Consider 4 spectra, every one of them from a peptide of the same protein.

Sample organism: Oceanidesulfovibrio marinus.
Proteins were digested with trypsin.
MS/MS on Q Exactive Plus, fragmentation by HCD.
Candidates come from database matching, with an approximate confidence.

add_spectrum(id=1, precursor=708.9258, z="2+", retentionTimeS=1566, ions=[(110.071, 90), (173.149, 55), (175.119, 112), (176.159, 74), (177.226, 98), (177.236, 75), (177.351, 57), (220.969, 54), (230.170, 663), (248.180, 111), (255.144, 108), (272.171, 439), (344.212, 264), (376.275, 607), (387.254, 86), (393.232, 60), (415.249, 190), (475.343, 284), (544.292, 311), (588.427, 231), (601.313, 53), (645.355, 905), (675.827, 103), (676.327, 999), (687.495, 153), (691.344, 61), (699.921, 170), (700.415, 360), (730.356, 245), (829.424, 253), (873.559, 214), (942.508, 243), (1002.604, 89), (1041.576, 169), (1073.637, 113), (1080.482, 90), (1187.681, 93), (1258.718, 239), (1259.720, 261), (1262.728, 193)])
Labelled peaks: whole tag (230.170); y1 (376.275); prec-NH3++ (700.415); b3 (544.292); y2 (475.343); b1 (344.212); b6 (829.424); b5 (730.356); b7 (942.508); y3 (588.427); y6 (873.559); b2 (415.249); prec-H2O++ (699.921); b8 (1041.576); y4 (687.495); y8 (1073.637); y7 (1002.604); a2 (387.254); b4 (601.313)
Candidate: [+229.1629]-NAEGEVIVK[+229.1629] (prob. 99%)

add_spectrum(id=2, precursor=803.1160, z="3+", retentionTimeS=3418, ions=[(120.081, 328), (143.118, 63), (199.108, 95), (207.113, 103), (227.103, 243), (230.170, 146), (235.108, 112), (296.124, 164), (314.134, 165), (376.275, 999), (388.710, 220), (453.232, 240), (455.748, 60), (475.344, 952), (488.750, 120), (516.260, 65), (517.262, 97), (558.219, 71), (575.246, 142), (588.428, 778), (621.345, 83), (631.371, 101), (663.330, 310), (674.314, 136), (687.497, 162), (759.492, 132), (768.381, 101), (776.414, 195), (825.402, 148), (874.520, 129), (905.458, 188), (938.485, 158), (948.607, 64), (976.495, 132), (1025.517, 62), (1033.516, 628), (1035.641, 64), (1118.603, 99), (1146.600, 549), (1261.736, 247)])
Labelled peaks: y1 (376.275); y2 (475.344); y3 (588.428); b8 (1033.516); b9 (1146.600); immonium F (120.081); b4 (663.330); y9 (1261.736); internal-PE (227.103); b5 (776.414); b6 (905.458); internal-PES (314.134); internal-PES-H2O (296.124); y4 (687.497); whole tag (230.170); internal-PESFN (575.246); internal-PESFNV (674.314); b7 (976.495); internal-SF (235.108); internal-SF-CO (207.113); y9++ (631.371); a9 (1118.603); internal-PE-CO (199.108); b3 (516.260); y7 (1035.641); y6 (948.607)
Candidate: [+229.1629]-GDNFLEAGLPESFNVLVK[+229.1629] (prob. 99%)
Probably mixed in: [+229.1629]-DYLM[+15.9949]GISFFDVDGNLVK[+229.1629] (3+), giving b3 (621.345); y5 (759.492); b4 (768.381); b5 (825.402); y6 (874.520); b6 (938.485); b7 (1025.517)

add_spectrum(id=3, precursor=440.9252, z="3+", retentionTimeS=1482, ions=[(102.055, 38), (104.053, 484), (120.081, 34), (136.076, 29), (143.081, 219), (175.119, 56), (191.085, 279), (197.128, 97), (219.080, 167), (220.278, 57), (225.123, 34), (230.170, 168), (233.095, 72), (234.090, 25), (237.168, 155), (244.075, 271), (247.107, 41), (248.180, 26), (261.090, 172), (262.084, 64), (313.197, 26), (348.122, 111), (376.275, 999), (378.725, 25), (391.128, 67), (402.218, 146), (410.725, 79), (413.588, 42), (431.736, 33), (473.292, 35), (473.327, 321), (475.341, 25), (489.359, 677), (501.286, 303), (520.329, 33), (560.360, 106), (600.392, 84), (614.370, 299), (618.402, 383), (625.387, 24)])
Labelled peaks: y1 (376.275); immonium M (104.053); y2 (473.327); b3 (501.286); b4 (614.370); whole tag (230.170); y2++ (237.168); b2 (402.218); y3 (560.360); a3 (473.292)
Candidate: [+229.1629]-GDVLM[+15.9949]SPK[+229.1629] (prob. 99%)

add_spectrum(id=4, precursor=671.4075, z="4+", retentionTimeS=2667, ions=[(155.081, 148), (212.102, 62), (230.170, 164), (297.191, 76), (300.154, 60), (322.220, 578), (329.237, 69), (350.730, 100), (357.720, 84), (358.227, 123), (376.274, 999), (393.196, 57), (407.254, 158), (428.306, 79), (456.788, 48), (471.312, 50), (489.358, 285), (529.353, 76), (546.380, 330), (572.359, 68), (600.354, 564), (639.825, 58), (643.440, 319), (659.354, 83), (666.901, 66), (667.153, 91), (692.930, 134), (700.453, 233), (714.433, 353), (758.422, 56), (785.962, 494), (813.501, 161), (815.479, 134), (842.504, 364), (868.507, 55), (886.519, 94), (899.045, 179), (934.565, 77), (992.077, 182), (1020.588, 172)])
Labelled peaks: y1 (376.274); y4++ (322.220); b11++ (785.962); b12++ (842.504); b5 (714.433); y3 (546.380); y2 (489.358); y5 (700.453); b15++ (992.077); b13++ (899.045); b16++ (1020.588); whole tag (230.170); b6 (813.501); internal-GP (155.081); y6 (815.479); b9++ (692.930); y5++ (350.730); y7 (886.519); prec-NH3++++ (667.153); internal-DK[+229.1629]GE (659.354); b2 (428.306); b14++ (934.565); b3 (529.353); b1 (329.237); internal-VDK[+229.1629] (572.359); prec-H2O++++ (666.901); internal-GPG (212.102); internal-GEI (300.154); y7-H2O (868.507)
Candidate: [+229.1629]-VVTGQVVDK[+229.1629]GEILADGPGIK[+229.1629] (prob. 99%)

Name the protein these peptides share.
DNA-directed RNA polymerase subunit beta (rpoB, A0ABX6NLD5).

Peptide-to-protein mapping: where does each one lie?
NAEGEVIVK (255-263), GDVLMSPK (639-646), VVTGQVVDKGEILADGPGIK (771-790), GDNFLEAGLPESFNVLVK (1327-1344).

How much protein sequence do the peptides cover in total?
4% (55 of 1367 residues).